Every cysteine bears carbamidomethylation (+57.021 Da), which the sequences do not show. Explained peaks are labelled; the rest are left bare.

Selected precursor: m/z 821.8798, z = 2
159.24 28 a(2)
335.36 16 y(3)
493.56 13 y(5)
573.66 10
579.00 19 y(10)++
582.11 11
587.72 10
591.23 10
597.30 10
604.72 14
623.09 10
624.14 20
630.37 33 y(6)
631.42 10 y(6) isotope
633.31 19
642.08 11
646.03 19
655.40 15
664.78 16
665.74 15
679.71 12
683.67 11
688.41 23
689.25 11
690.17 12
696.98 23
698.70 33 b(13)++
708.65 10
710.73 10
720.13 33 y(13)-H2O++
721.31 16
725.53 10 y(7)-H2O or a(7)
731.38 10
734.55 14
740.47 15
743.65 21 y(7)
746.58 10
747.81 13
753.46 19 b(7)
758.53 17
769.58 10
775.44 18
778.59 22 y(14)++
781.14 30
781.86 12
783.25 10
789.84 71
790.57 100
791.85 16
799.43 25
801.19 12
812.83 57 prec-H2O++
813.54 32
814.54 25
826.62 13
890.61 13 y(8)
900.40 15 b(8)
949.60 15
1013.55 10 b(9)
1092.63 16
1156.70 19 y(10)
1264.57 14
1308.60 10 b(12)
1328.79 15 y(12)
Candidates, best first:
1) SVQGDHEM(+15.99)IHSASTK 99%
Modifications: oxidation on M8
Theoretical neutral mass: 1641.7417 Da
Precursor mass error: +2.0 ppm
Share of listed intensity explained: 33%
Bond coverage: 9 of 14
From protein: 7-alpha-hydroxycholest-4-en-3-one 12-alpha-hydroxylase (CYP8B1, Q9UNU6)
Residues: 115-129
Organism: Homo sapiens
Observed mass: 1641.745 Da

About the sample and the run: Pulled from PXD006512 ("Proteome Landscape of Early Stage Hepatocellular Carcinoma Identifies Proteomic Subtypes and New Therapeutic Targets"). Source organism: Homo sapiens. Proteolysis was carried out with trypsin. The instrument in this experiment was Orbitrap Fusion; ions were fragmented by HCD. Fragment masses are of low resolution, good to about 0.5 m/z.